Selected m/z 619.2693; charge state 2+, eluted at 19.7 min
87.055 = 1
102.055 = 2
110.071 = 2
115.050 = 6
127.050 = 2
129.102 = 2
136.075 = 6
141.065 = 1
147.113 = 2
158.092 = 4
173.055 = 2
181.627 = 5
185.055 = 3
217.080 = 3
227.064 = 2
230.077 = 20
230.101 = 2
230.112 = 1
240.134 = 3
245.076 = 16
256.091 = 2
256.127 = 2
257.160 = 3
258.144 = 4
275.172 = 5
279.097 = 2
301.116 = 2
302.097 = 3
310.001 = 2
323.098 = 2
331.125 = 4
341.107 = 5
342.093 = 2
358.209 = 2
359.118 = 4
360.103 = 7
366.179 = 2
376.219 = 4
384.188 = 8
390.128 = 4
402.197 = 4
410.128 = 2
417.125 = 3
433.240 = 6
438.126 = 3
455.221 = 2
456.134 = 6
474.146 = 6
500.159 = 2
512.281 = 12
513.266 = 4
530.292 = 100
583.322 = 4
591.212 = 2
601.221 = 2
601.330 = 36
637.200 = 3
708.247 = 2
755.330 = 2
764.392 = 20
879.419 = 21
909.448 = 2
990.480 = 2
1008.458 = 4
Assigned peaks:
| m/z | ion |
|---|---|
| 87.055 | a2 |
| 102.055 | Imm-E |
| 115.050 | b2 |
| 129.102 | y1-18 |
| 136.075 | Imm-Y |
| 147.113 | y1 |
| 173.055 | int. GD |
| 217.080 | int. DE-28 |
| 227.064 | int. DE-18 |
| 230.077 | b3 |
| 230.112 | int. TQ |
| 245.076 | int. DE |
| 256.127 | int. PGT |
| 257.160 | y2-18 |
| 258.144 | y2-17 |
| 275.172 | y2 |
| 279.097 | int. DY |
| 302.097 | int. GDE |
| 331.125 | a4 |
| 341.107 | b4-18 |
| 342.093 | int. DED-18 |
| 358.209 | y3-18 |
| 359.118 | b4 |
| 360.103 | int. DED |
| 376.219 | y3 |
| 384.188 | int. PGTQ |
| 417.125 | int. GDED |
| 433.240 | y4 |
| 456.134 | b5-18 |
| 474.146 | b5 |
| 512.281 | y5-18 |
| 513.266 | y5-17 |
| 530.292 | y5 |
| 583.322 | y6-18 |
| 601.330 | y6 |
| 708.247 | b7 |
| 764.392 | y7 |
| 879.419 | y8 |
| 1008.458 | y9 |
Ranking: {"GGDEDYAPGTQK": 0.99}
Modified residues: none | Mass error: -1.5 ppm | Matched intensity: 85% | Bonds covered: 10 of 11 | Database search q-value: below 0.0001 | Observed mass: 1236.524 Da

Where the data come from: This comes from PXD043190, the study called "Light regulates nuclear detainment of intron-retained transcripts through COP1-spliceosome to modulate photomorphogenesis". Sample organism: Arabidopsis thaliana. For digestion, trypsin was used. The mass spectrometer used was Orbitrap Fusion, with HCD as the fragmentation method.